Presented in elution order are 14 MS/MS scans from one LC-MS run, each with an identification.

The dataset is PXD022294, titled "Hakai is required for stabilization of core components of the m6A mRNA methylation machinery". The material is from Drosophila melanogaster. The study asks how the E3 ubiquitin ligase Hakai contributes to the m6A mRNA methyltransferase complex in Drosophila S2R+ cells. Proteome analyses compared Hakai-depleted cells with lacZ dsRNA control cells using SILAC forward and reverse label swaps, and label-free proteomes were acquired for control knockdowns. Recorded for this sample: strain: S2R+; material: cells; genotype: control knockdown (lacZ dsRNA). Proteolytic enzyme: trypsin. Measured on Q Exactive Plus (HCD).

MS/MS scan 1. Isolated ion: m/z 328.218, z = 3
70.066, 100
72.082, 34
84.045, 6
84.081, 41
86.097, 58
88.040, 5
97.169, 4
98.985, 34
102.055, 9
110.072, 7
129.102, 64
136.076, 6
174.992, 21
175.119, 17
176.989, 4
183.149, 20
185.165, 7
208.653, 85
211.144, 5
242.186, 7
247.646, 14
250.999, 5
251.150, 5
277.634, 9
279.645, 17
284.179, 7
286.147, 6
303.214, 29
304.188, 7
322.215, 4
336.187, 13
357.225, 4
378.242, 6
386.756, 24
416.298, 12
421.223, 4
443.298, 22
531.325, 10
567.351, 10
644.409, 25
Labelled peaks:
175.119 → y1 +R
303.214 → y2 +K
416.298 → y3 +I
208.653 → y3^2+
531.325 → y4 +D
644.409 → y5 +L
386.756 → y6^2+ +K
443.298 → y7^2+ +L
211.144 → b2 +PL
567.351 → b5 +KLD
284.179 → b5^2+
378.242 → y6-17^2+
183.149 → a2
322.215 → p-18^3+
242.186 → LK internal
70.066 → imm P
84.081 → imm K-17
86.097 → imm L/I
88.040 → imm D
Leading candidate: PLKLDIKR 0.99

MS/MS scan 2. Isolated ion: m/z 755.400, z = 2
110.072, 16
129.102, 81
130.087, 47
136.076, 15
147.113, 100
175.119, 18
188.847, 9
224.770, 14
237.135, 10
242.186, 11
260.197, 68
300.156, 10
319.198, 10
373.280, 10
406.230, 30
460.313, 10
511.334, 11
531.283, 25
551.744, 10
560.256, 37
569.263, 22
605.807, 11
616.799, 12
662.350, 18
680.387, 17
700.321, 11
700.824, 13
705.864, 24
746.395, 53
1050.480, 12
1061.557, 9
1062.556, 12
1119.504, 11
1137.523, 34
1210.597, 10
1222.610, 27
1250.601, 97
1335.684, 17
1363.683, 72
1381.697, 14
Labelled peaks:
147.113 → y1 +K
260.197 → y2 +L
373.280 → y3 +L
460.313 → y4 +S
662.350 → y11^2+
705.864 → y12^2+ +S
1050.480 → b9
1137.523 → b10 +S
569.263 → b10^2+
1250.601 → b11 +L
1363.683 → b12 +L
129.102 → y1-18
130.087 → y1-17
242.186 → y2-18
1119.504 → b10-18
560.256 → b10-18^2+
616.799 → b11-18^2+
1222.610 → a11
1335.684 → a12
746.395 → p-18^2+
136.076 → imm Y
Leading candidate: VSTYERENASLLK 0.99

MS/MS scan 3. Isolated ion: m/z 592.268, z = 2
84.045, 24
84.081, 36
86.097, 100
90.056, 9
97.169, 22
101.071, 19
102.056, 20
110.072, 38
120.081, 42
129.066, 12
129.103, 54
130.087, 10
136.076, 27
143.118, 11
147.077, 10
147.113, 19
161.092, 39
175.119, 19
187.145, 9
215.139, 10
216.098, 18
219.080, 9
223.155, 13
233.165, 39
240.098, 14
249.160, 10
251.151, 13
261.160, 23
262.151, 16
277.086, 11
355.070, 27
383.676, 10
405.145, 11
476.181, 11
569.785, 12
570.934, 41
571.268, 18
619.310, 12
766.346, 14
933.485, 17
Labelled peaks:
90.056 → y1 +A
161.092 → y2 +A
261.160 → b2 +LF
619.310 → b6
766.346 → b7 +M(+15.99)
233.165 → a2
405.145 → M(+15.99)EQ internal
476.181 → AM(+15.99)EQ internal
84.045 → imm E-18
86.097 → imm L/I
101.071 → imm Q
102.056 → imm E
120.081 → imm F
Leading candidate: LFDTAAM(+15.99)EQAA 0.99

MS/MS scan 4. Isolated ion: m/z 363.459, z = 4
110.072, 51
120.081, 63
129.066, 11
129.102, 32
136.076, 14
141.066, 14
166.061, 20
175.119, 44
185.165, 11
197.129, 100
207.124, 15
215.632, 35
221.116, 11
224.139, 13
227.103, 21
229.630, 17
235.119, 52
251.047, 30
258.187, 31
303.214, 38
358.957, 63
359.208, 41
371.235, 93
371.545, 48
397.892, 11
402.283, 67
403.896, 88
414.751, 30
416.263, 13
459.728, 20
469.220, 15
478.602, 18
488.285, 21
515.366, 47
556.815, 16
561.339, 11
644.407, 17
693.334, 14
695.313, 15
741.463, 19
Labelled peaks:
175.119 → y1 +R
303.214 → y2 +K
402.283 → y3 +V
515.366 → y4 +I
258.187 → y4^2+
644.407 → y5 +E
741.463 → y6 +P
371.235 → y6^2+
414.751 → y7^2+ +S
488.285 → y8^2+ +F
556.815 → y9^2+ +H
371.545 → y9^3+
403.896 → y10^3+ +P
224.139 → b2-18
229.630 → b4-18^2+
693.334 → b6-17
459.728 → b8-18^2+
358.957 → p-18^4+
207.124 → PH-28 internal
227.103 → PE internal
235.119 → PH internal
469.220 → PHFS internal
695.313 → PHFSPE internal
110.072 → imm H
120.081 → imm F
359.208 → p-18^4+ 13C
Leading candidate: QLPHFSPEIVKR 0.99

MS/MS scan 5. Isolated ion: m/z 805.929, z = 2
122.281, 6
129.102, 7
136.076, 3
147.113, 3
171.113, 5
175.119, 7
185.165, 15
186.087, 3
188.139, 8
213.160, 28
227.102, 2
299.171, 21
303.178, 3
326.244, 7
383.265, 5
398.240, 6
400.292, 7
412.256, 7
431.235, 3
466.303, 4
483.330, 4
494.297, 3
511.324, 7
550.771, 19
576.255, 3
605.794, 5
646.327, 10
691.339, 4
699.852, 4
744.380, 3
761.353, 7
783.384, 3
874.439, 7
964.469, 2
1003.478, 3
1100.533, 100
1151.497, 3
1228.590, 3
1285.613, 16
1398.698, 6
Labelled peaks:
175.119 → y1 +R
303.178 → y2 +Q
431.235 → y3 +Q
646.327 → y5 +SQ
761.353 → y6 +D
874.439 → y7 +L
1003.478 → y8 +E
1100.533 → y9 +P
550.771 → y9^2+
1228.590 → y10 +Q
1285.613 → y11 +G
1398.698 → y12 +L
699.852 → y12^2+
213.160 → b2 +LV
326.244 → b3 +L
383.265 → b4 +G
511.324 → b5 +Q
605.794 → y10-18^2+
691.339 → y12-17^2+
494.297 → b5-17
185.165 → a2
483.330 → a5
171.113 → LG internal
186.087 → GQ internal
227.102 → PE internal
299.171 → LGQ internal
398.240 → VLGQ internal
Leading candidate: LVLGQPELDSQQQR 0.99

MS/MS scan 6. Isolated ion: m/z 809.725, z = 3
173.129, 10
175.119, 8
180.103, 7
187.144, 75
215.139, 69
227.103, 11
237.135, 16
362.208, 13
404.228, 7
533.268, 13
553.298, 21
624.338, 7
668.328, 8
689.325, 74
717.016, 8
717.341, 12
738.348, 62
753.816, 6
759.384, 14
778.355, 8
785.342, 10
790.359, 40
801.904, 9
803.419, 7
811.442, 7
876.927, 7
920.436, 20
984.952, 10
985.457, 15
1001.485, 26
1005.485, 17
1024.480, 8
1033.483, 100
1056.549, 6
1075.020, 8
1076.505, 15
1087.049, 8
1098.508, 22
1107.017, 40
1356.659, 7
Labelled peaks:
790.359 → y7
1005.485 → y9 +SK
876.927 → y16^2+
920.436 → y17^2+ +S
984.952 → y18^2+ +E
1033.483 → y19^2+ +P
689.325 → y19^3+
1107.017 → y20^2+ +F
738.348 → y20^3+
215.139 → b2 +TI
362.208 → b3 +F
1076.505 → b20^2+
1001.485 → y19-64^2+
1024.480 → y19-18^2+
1075.020 → y20-64^2+
1098.508 → y20-17^2+
187.144 → a2
227.103 → PE internal
985.457 → y18^2+ 13C
Leading candidate: TIFPESTEM(+15.99)SGLISKPSNSEEK 0.90

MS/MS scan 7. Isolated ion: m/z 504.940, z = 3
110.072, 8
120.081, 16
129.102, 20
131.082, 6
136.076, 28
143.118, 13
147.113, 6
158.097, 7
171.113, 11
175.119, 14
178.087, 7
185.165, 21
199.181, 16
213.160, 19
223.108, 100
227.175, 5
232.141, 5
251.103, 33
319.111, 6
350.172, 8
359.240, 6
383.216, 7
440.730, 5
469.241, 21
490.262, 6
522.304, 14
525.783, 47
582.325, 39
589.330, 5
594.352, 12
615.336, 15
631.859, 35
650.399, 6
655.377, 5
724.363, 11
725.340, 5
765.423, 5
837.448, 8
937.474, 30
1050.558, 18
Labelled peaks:
175.119 → y1 +R
359.240 → y3 +LA
522.304 → y4 +Y
650.399 → y5 +K
765.423 → y6 +D
383.216 → y6^2+
440.730 → y7^2+ +D
937.474 → y8 +G
469.241 → y8^2+
1050.558 → y9 +L
525.783 → y9^2+
582.325 → y10^2+ +L
631.859 → y11^2+ +V
251.103 → b2 +SY
350.172 → b3 +V
223.108 → a2
143.118 → LG-28 internal
171.113 → LG internal
185.165 → VL-28 internal
199.181 → LL-28 internal
213.160 → VL internal
227.175 → LL internal
136.076 → imm Y
Leading candidate: SYVLLGDDKYLAR 0.99

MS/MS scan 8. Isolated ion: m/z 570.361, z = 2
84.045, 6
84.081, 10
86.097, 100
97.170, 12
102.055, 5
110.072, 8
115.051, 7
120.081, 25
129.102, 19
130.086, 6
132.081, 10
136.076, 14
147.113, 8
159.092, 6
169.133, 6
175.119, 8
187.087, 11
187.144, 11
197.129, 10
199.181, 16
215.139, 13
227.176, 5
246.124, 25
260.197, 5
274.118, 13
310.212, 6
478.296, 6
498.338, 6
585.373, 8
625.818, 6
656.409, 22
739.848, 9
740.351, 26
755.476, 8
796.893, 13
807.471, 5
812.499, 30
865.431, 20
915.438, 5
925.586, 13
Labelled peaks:
175.119 → y1 +R
498.338 → y4 +PIL
585.373 → y5 +S
656.409 → y6 +A
755.476 → y7 +V
812.499 → y8 +G
925.586 → y9 +I
215.139 → b2 +LT
197.129 → b2-18
310.212 → b3-18
187.144 → a2
199.181 → IL-28 internal
227.176 → IL internal
86.097 → imm L/I
Leading candidate: LTIGVASPILR 0.99

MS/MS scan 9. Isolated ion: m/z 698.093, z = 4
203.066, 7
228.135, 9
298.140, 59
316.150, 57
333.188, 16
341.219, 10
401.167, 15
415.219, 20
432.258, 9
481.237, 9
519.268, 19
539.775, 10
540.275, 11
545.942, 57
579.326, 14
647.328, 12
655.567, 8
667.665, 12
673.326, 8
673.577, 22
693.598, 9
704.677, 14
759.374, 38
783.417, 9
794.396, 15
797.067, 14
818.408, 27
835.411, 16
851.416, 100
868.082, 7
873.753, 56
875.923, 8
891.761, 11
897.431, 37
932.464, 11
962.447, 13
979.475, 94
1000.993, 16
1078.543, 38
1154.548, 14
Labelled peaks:
432.258 → y4
579.326 → y5 +F
818.408 → y14^2+
545.942 → y14^3+
875.923 → y15^2+ +D
932.464 → y16^2+ +I
1000.993 → y17^2+ +H
667.665 → y17^3+
759.374 → y19^3+ +FQ
797.067 → y20^3+ +I
835.411 → y21^3+ +D
873.753 → y22^3+ +D
655.567 → y22^4+
897.431 → y23^3+ +A
673.326 → y23^4+
401.167 → b4
1154.548 → b10
673.577 → y23^4+ 13C
Leading candidate: VADDIFQHIDVREEGKENDFSLGR 0.90

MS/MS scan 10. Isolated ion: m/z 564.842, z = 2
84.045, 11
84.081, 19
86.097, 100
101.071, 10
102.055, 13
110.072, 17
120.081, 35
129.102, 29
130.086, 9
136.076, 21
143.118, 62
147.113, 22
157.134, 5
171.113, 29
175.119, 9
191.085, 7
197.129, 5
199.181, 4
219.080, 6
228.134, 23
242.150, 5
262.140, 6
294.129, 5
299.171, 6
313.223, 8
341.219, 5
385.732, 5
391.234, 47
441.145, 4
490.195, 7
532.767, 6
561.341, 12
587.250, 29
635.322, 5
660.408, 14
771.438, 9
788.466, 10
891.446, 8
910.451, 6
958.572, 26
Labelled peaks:
147.113 → y1 +K
391.234 → y3 +PF
561.341 → y5 +GI
660.408 → y6 +V
788.466 → y7 +Q
958.572 → y9 +GL
171.113 → b2 +AV
228.134 → b3 +G
341.219 → b4 +L
129.102 → y1-18
130.086 → y1-17
771.438 → y7-17
143.118 → a2
313.223 → a4
242.150 → LQ internal
299.171 → GLQ internal
84.045 → imm Q-17
84.081 → imm K-17
86.097 → imm L/I
101.071 → imm Q
120.081 → imm F
Leading candidate: AVGLQVGIPFK 0.99

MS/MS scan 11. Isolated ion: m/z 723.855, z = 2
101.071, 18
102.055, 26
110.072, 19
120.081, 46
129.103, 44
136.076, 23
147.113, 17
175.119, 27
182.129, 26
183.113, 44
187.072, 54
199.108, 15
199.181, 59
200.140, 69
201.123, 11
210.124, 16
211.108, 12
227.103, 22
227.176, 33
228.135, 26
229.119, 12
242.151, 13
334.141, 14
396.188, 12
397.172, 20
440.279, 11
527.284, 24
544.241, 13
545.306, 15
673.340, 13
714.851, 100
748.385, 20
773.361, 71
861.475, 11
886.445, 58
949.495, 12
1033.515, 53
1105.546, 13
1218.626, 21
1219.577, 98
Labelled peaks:
175.119 → y1 +R
545.306 → y4 +EQL
773.361 → y5 +C(+125.05)
886.445 → y6 +L
1033.515 → y7 +F
1219.577 → y9 +GE
228.135 → b2 +QV
210.124 → b2-18
211.108 → b2-17
396.188 → b4-18
397.172 → b4-17
544.241 → b5-17
101.071 → a1
200.140 → a2
714.851 → p-18^2+
187.072 → GE internal
242.151 → QL internal
334.141 → GEF internal
102.055 → imm E
120.081 → imm F
Leading candidate: QVGEFLC(+125.05)EQLR 0.99

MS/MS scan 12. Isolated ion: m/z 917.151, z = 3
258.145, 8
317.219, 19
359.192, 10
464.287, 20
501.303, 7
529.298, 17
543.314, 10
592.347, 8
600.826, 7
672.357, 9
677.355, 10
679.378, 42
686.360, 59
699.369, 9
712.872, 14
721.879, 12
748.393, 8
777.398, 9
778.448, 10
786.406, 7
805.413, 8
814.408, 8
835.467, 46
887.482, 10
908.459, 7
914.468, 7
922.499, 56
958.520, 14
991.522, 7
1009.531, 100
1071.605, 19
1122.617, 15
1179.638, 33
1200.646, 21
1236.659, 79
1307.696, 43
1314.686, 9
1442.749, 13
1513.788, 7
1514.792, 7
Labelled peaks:
317.219 → y3 +GLK
464.287 → y4 +F
592.347 → y5 +Q
679.378 → y6 +S
778.448 → y7 +V
835.467 → y8 +G
922.499 → y9 +S
1009.531 → y10 +S
1122.617 → y11 +L
1179.638 → y12 +G
1236.659 → y13 +G
1307.696 → y14 +A
258.145 → b3 +SGL
359.192 → b4 +T
529.298 → b6 +GI
887.482 → b9 +KTE
958.520 → b10 +A
1071.605 → b11 +L
1200.646 → b12 +E
600.826 → b12^2+
1314.686 → b13 +N
686.360 → b14^2+ +G
1442.749 → b15 +A
721.879 → b15^2+
1513.788 → b16 +A
914.468 → b20^2+
991.522 → y10-18
677.355 → b14-18^2+
712.872 → b15-18^2+
748.393 → b16-18^2+
777.398 → b17-17^2+
805.413 → b18-18^2+
501.303 → a6
1514.792 → b16 13C
Leading candidate: SGLTGIKTEALENGAAGGLSSGVSQFGLK 0.99

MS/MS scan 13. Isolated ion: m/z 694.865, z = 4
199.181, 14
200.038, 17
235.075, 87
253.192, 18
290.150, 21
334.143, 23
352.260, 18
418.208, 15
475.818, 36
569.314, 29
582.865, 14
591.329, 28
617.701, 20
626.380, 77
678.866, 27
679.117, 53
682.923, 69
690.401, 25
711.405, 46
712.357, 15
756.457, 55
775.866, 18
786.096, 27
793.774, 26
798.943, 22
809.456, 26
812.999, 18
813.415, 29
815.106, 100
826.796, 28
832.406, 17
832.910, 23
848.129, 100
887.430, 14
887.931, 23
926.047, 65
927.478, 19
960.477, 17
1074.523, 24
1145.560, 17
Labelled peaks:
475.818 → y8^2+
582.865 → y10^2+ +VD
626.380 → y11^2+ +S
682.923 → y12^2+ +I
756.457 → y13^2+ +F
812.999 → y14^2+ +L
926.047 → y16^2+ +PE
617.701 → y16^3+
786.096 → y20^3+
815.106 → y21^3+ +S
848.129 → y22^3+ +V
235.075 → b2 +SM(+15.99)
334.143 → b3 +V
678.866 → p-64^4+
679.117 → p-64^4+ 13C
Leading candidate: SM(+15.99)VSM(+15.99)DDKPELFISVDKLIPRPAR 0.90

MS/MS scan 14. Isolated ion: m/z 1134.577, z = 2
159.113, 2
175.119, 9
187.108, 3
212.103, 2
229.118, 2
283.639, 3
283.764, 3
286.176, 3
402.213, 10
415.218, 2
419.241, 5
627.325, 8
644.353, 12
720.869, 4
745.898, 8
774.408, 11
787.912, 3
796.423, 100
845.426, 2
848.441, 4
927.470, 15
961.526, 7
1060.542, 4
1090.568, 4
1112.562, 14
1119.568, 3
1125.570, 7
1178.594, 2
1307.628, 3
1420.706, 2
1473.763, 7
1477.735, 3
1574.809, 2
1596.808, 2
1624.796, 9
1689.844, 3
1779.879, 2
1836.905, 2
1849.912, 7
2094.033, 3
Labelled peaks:
175.119 → y1 +R
419.241 → y3 +PF
644.353 → y6 +PGA
848.441 → y8 +GF
961.526 → y9 +L
1090.568 → y10 +E
745.898 → y13^2+ +PFR
796.423 → y14^2+ +T
927.470 → y16^2+ +FD
187.108 → b2 +SV
286.176 → b3 +V
415.218 → b4 +E
1178.594 → b10
1307.628 → b11 +E
1420.706 → b12 +L
1477.735 → b13 +G
1624.796 → b14 +F
1849.912 → b17 +PGA
2094.033 → b19 +PF
402.213 → y3-17
627.325 → y6-17
1473.763 → y13-17
1574.809 → y14-17
787.912 → y14-17^2+
1689.844 → y15-17
845.426 → y15-17^2+
1836.905 → y16-17
159.113 → a2
1596.808 → a14
1125.570 → p-18^2+
229.118 → VE internal
Leading candidate: SVVEFDTPFRELGFPGAPFR 0.99